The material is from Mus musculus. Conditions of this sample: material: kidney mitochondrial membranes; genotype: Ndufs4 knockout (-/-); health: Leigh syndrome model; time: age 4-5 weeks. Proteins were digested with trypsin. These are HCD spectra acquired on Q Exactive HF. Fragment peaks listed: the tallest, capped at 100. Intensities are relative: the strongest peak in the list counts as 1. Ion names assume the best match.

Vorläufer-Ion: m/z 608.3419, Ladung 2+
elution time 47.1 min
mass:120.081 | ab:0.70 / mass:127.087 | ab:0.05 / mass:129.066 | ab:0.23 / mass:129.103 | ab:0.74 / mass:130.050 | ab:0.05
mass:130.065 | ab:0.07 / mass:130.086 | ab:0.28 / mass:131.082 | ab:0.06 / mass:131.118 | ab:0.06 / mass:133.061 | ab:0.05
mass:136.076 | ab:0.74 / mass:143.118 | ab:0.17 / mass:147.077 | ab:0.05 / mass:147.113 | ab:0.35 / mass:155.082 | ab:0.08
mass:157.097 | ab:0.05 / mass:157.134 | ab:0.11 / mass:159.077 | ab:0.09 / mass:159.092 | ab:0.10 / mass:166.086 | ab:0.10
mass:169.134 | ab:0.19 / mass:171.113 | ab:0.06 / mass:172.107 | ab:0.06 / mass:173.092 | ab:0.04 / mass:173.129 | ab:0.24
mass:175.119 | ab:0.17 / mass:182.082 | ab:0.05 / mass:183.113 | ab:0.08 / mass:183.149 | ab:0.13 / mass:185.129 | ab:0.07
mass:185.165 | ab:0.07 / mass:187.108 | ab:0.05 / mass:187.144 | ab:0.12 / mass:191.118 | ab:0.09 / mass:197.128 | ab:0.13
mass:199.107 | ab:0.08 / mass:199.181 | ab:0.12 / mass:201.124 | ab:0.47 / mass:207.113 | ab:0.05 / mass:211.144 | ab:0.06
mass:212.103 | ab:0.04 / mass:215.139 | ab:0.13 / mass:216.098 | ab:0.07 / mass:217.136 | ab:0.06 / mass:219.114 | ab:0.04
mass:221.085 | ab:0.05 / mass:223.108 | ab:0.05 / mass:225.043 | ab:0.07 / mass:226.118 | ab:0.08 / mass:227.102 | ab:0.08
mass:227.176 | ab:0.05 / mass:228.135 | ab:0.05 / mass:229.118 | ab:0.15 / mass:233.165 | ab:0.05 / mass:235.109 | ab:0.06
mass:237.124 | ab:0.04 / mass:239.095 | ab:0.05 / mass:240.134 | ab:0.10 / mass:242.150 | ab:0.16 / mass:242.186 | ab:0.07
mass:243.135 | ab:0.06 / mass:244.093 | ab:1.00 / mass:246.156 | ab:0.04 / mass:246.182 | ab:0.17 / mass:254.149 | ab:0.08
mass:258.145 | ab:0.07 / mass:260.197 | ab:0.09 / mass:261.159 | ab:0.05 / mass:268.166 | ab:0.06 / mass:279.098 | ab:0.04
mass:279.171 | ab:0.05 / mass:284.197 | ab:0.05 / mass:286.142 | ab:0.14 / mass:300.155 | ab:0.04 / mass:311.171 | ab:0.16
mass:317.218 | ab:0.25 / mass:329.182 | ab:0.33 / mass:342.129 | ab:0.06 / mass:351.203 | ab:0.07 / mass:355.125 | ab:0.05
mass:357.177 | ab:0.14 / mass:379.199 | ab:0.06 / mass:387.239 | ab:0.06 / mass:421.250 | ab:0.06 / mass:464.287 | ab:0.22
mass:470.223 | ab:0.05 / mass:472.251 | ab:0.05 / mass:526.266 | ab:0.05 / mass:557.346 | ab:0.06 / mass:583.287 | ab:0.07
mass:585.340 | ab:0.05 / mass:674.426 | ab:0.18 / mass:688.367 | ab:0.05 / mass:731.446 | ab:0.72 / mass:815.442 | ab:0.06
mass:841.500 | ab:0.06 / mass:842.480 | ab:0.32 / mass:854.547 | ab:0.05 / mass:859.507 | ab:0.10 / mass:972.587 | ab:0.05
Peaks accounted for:
* 147.113 = y1 +K
* 260.197 = y2 +L
* 317.218 = y3 +G
* 464.287 = y4 +F
* 674.426 = y6 +PL
* 731.446 = y7 +G
* 859.507 = y8 +Q
* 972.587 = y9 +L
* 129.066 = b2 +AG
* 244.093 = b3 +D
* 357.177 = b4 +L
* 129.103 = y1-H2O
* 130.086 = y1-NH3
* 242.186 = y2-H2O
* 842.480 = y8-NH3
* 216.098 = a3
* 329.182 = a4
* 268.166 = internal GPL
* 286.142 = internal GDL
* 120.081 = Imm-F
Rank 1: AGDLQGPLFGLK, firm, 99%
Mods: none
Theoretical neutral mass: 1214.6659 Da
Error: +2.7 ppm
Cleavages seen: 9 of 11
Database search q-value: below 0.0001
Protein match: DnaJ homolog subfamily C member 11 (Dnajc11, Q5U458)
Organism: Mus musculus
Precursor neutral mass: 1214.669 Da
Peptide ends: one end was not made by the enzyme
Order not shown by the fragments: A1-G2, P7-L8